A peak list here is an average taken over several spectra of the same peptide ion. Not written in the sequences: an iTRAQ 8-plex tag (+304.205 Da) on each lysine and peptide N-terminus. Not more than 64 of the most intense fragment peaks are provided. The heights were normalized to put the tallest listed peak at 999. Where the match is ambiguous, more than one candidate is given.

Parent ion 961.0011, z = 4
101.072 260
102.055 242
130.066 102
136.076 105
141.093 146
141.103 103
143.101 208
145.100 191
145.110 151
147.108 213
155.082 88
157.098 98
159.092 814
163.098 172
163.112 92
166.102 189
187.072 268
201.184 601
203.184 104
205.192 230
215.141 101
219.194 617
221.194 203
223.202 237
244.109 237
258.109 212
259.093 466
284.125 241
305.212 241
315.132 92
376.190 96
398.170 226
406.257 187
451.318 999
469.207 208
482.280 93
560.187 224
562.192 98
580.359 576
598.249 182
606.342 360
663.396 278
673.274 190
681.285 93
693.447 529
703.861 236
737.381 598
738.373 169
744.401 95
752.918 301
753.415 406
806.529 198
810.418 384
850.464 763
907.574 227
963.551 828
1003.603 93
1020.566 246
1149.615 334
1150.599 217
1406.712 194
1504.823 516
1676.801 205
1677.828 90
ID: TAEMLLGEQENVGWIDFVPGENAETLIEK
P(correct): 0.99
Formula: C157[13C]14H270N40[15N]2O55S
Matched intensity: 65%
Organism: Escherichia coli
Residues the ladder does not order: A2-E3, Q9-E10, N11-V18, P19-E24
Fragment assignments: 451.318 (y(1)); 963.551 (b(6)); 159.092 (W immonium); 850.464 (b(5)); 737.381 (b(4)); 580.359 (y(2)); 693.447 (y(3)); 1504.823 (y(11)); 753.415 (y(11)^2 iso1); 606.342 (b(3)); 1149.615 (b(8)); 752.918 (y(11)^2); 187.072 (internal GE); 101.072 (Q immonium); 1020.566 (b(7)); 102.055 (E immonium); 305.212 (cleaved tag); 284.125 (internal PGE); 244.109 (internal GW); 907.574 (y(5)); 398.170 (internal PGEN); 1150.599 (b(8) iso1); 258.109 (internal EQ); 469.207 (internal PGENA); 806.529 (y(4)); 1406.712 (b(10)); 406.257 (b(1)); 598.249 (internal PGENAE); 738.373 (b(4) iso1); 215.141 (internal TL); 157.098 (internal VG); 376.190 (internal IDF); 744.401 (y(11)-NH3^2); 315.132 (internal GEQ); 155.082 (internal PG)

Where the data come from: The sample under study is from Escherichia coli. MS2 fragmentation method: HCD.